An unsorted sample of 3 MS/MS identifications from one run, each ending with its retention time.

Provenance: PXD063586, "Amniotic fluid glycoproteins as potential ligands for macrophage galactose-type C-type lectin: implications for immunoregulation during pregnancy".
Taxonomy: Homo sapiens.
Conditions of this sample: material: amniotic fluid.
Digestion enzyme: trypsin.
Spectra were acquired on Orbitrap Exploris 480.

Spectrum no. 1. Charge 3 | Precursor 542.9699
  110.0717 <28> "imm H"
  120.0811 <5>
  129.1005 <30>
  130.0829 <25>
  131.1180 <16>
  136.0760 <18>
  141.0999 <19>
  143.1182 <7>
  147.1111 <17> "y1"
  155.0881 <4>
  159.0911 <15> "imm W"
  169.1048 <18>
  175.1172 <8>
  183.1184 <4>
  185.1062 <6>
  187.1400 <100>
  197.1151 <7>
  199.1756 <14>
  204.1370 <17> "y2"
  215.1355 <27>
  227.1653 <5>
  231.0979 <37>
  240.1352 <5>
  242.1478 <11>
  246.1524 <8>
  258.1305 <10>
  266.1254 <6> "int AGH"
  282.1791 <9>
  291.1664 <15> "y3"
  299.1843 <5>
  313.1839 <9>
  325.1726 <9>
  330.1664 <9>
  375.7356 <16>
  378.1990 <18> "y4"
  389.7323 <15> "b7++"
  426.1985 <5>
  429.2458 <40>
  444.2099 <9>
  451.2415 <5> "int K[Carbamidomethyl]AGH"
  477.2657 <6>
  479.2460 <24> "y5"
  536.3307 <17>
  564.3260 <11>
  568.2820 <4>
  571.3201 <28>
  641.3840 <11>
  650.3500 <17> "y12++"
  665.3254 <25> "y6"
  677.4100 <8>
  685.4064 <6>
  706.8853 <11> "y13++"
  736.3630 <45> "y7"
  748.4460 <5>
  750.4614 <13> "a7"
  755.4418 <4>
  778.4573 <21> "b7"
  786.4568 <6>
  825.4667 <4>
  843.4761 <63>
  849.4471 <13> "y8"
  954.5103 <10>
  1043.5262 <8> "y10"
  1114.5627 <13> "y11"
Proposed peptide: TLLK[Carbamidomethyl]AGHIAWTSSGK (very likely, 85%)
Elution time: 16.6 minutes

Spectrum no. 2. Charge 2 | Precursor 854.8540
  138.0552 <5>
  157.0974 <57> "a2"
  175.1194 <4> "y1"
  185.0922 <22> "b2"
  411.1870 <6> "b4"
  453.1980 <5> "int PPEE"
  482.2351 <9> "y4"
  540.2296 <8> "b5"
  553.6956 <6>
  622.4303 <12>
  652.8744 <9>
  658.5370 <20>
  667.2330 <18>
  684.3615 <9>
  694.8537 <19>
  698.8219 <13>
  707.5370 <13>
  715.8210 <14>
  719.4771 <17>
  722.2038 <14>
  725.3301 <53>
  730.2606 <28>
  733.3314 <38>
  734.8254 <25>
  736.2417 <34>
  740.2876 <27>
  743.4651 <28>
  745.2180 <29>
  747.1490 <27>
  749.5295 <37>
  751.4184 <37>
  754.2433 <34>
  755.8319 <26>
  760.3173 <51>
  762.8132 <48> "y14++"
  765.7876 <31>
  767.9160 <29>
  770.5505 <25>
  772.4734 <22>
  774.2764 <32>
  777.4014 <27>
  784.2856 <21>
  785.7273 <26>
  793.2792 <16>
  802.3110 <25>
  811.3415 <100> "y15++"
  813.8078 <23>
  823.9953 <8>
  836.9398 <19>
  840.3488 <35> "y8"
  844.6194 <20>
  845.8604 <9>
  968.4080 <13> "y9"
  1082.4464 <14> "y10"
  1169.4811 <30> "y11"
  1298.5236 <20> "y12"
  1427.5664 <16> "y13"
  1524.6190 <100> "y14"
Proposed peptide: SPPEESNQN[Deamidated]GGEGSYR (near certain, 99%)
Elution time: 8.0 minutes

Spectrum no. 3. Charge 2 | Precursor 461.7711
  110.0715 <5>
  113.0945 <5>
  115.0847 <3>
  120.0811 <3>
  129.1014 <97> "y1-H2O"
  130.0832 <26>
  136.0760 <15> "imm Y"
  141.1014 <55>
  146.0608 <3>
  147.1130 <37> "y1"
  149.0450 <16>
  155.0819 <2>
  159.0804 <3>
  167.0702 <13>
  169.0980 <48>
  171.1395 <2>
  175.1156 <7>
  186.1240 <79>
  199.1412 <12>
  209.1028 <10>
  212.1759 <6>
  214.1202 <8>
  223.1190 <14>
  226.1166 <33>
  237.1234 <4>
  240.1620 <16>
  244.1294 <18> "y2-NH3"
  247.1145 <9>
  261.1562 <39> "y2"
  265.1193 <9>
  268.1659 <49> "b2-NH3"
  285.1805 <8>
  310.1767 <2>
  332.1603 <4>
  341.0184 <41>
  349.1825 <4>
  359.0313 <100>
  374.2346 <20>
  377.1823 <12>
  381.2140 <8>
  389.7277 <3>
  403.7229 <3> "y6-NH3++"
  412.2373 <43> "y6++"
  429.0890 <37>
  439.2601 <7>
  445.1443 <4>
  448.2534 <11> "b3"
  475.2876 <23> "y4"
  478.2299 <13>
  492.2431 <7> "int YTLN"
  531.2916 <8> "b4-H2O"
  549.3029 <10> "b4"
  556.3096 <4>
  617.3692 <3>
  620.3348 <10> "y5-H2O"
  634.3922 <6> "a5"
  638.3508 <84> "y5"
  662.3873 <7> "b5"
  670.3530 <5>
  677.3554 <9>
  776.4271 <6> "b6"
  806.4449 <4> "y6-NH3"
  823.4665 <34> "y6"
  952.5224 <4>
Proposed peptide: VK[Carbamidomethyl]YTLNK (very likely, 90%)
Elution time: 7.5 minutes